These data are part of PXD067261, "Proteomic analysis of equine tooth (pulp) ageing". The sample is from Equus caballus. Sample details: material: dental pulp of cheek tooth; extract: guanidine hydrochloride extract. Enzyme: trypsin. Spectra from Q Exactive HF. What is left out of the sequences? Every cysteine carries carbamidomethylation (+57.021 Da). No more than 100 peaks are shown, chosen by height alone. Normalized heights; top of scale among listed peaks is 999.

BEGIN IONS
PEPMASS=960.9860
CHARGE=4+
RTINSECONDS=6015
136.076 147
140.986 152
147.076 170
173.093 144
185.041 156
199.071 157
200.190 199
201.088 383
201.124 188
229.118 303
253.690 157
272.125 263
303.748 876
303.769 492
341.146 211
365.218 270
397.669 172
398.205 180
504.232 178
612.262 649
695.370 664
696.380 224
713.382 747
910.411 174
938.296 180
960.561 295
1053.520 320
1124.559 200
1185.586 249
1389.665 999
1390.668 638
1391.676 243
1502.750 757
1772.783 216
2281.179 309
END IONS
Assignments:
| m/z | ion |
|---|---|
| 365.218 | y3 +FAK |
| 910.411 | y8 |
| 1185.586 | y10 +FK |
| 1389.665 | y12 +GF |
| 1502.750 | y13 +I |
| 398.205 | b5 |
| 713.382 | b8 +TTL |
| 1053.520 | b12 |
| 1124.559 | b13 +A |
| 201.124 | y2-NH3 |
| 695.370 | b8-H2O |
| 173.093 | AT internal |
| 201.088 | AE internal |
| 229.118 | VE internal |
| 272.125 | AAE internal |
| 341.146 | PDGA internal |
| 696.380 | b8-H2O 13C |
| 1390.668 | y12 13C |
| 1391.676 | y12 13C2 |
Leading candidate: TGPAATTLPDGAAAEALVESSEVTVIGFFKDVESDFAK
Probability correct: 60%
Precursor neutral mass: 3839.915 Da